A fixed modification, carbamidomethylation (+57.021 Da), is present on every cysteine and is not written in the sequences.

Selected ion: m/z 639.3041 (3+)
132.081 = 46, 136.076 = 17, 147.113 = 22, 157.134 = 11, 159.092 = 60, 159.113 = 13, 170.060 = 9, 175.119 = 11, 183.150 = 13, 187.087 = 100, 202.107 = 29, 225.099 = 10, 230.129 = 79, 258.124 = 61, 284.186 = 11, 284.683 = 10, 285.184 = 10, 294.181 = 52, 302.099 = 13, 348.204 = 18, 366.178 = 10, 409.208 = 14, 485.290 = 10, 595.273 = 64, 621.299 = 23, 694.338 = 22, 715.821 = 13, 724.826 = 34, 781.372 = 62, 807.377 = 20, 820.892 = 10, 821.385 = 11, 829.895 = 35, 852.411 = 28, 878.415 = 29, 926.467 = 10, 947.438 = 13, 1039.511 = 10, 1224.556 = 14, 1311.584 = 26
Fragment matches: y1 147.113, y2 294.181, y3 409.208, y5 595.273, y6 694.338, y7 781.372, y8 852.411, y11 1224.556, y12 1311.584, y13++ 724.826, y15++ 829.895, b2 258.124, b8 878.415, y13-H2O++ 715.821, y15-H2O++ 820.892, y15-NH3++ 821.385, a2 230.129, internal HS 225.099, internal GED 302.099, internal PLH 348.204, internal PLHSGE 621.299, imm. W 159.092
Candidate: AWPLHSGEWASVGEDFK [almost certain]
PTMs: none
Precursor mass error: +0.2 ppm
Explained intensity: 66%
Bonds covered: 12 of 16
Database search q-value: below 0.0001
From protein: Plastid lipid-associated protein/fibrillin conserved domain-containing protein (Esi_0033_0059, D7FXJ9)
Species: Ectocarpus siliculosus
Order not shown by the fragments: A1-W2, P3-L4, G7-E8, G13-E14

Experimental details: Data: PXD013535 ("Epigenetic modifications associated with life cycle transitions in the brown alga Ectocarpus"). This sample is of Ectocarpus siliculosus origin. The sample: strain: Ec32; material: histones from isolated nuclei; extract: acid-extracted histones, SDS-PAGE gel band, protease digest. Proteolytic enzyme: trypsin. The instrument in this experiment was Q Exactive HF-X; ions were fragmented by HCD.